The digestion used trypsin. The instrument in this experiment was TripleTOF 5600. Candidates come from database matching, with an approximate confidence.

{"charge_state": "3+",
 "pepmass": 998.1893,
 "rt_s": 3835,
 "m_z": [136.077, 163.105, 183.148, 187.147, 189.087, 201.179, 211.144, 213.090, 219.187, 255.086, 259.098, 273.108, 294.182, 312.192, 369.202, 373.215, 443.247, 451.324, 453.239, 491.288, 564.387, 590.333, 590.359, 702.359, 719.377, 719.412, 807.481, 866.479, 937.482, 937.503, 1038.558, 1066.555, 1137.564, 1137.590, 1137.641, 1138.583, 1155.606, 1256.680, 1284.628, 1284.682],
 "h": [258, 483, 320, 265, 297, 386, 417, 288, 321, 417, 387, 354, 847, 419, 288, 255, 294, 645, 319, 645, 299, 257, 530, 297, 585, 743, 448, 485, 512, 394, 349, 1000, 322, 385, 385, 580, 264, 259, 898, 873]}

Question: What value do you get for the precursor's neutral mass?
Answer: The value is 2991.546 Da, the product of (m/z − 1.00728) and 3.

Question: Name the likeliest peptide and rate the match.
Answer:
1. (itraq8)-WVEFAEAFPLTLESNFENLK(itraq8) | almost certain, 99%

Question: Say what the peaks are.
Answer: PL-CO internal = 183.148, PL internal = 211.144, PLT-H2O internal = 294.182, PLT internal = 312.192, y1 = 451.324, b1 = 491.288, y2 = 564.387, b2 = 590.359, b3 = 719.412, y4 = 807.481, b4 = 866.479, b5 = 937.503, a6 = 1038.558, b6 = 1066.555, b7 = 1137.590, y7-H2O = 1137.641, y7-NH3 = 1138.583, y7 = 1155.606, b8 = 1284.682